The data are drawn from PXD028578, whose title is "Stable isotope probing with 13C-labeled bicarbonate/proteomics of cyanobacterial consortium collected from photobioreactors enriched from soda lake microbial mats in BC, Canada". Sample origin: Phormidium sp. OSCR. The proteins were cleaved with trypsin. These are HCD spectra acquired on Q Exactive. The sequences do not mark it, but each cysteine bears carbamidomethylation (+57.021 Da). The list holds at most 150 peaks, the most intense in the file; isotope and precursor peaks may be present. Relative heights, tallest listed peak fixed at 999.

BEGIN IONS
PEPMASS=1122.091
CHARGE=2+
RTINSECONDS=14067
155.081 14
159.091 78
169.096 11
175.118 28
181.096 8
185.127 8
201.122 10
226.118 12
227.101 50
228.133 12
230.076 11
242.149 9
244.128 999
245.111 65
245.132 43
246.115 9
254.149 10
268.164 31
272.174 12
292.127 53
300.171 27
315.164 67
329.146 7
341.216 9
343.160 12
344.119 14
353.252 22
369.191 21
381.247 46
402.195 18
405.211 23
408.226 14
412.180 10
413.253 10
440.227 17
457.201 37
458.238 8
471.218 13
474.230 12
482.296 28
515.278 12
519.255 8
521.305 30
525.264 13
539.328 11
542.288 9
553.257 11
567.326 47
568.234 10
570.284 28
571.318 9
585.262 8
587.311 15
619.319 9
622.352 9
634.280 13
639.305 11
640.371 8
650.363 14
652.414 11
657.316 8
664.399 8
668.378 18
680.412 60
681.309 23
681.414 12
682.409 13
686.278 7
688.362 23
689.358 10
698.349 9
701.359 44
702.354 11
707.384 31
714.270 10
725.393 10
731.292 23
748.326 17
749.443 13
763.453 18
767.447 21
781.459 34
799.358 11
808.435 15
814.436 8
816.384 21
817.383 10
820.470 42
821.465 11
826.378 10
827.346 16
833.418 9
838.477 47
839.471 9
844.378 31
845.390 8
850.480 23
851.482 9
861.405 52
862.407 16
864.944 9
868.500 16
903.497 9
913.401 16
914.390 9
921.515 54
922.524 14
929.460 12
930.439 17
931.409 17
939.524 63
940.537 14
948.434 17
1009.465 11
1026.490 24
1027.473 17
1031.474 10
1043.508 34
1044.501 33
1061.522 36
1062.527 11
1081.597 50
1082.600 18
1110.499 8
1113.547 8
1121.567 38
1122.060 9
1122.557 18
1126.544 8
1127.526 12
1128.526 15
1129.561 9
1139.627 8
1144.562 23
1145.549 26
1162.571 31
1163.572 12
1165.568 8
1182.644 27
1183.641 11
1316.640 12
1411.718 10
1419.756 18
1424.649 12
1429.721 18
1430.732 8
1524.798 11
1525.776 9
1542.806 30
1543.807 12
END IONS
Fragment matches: 155.081 -> internal PG, 159.091 -> immonium W, 169.096 -> internal AP, 201.122 -> internal IS, 226.118 -> y(2)-H2O, 227.101 -> y(2)-NH3, 228.133 -> internal LN, 230.076 -> internal ND, 242.149 -> internal QL, 244.128 -> y(2), 245.132 -> y(2) iso1, 268.164 -> internal PGL, 272.174 -> internal IW-CO, 292.127 -> b(2), 300.171 -> internal IW, 315.164 -> y(3), 343.160 -> internal LND, 344.119 -> internal NDN, 381.247 -> internal PGLI, 402.195 -> y(4), 405.211 -> b(3), 413.253 -> internal LIW, 457.201 -> internal LNDN, 458.238 -> internal WLSA, 471.218 -> internal QLND, 515.278 -> y(5), 519.255 -> b(4), 567.326 -> internal PGLIW, 634.280 -> b(5), 680.412 -> internal PGLIWL, 681.414 -> internal PGLIWL iso1, 701.359 -> y(6), 731.292 -> b(6)-NH3, 748.326 -> b(6), 814.436 -> y(7), 844.378 -> b(7)-NH3, 861.405 -> b(7), 862.407 -> b(7) iso1, 931.409 -> b(8)-NH3, 948.434 -> b(8), 1043.508 -> b(9)-H2O, 1061.522 -> b(9), 1062.527 -> b(9) iso1, 1081.597 -> y(10), 1082.600 -> y(10) iso1, 1144.562 -> b(10)-H2O, 1145.549 -> b(10)-NH3, 1162.571 -> b(10), 1163.572 -> b(10) iso1, 1182.644 -> y(11), 1183.641 -> y(11) iso1, 1316.640 -> b(12), 1411.718 -> b(13)-H2O, 1429.721 -> b(13), 1430.732 -> b(13) iso1, 1524.798 -> b(14)-H2O, 1525.776 -> b(14)-NH3, 1542.806 -> b(14), 1543.807 -> b(14) iso1
Candidate peptides:
* YQLNDNISITPGLIWLSAPQ [almost certain]
Theoretical neutral mass: 2242.1634 Da; Bonds covered: 16 of 19; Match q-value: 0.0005; Observed mass: 2242.167 Da; Specificity: one end was not made by the enzyme; Residues whose order the peaks leave open: Y1-Q2, P11-G12, P19-Q20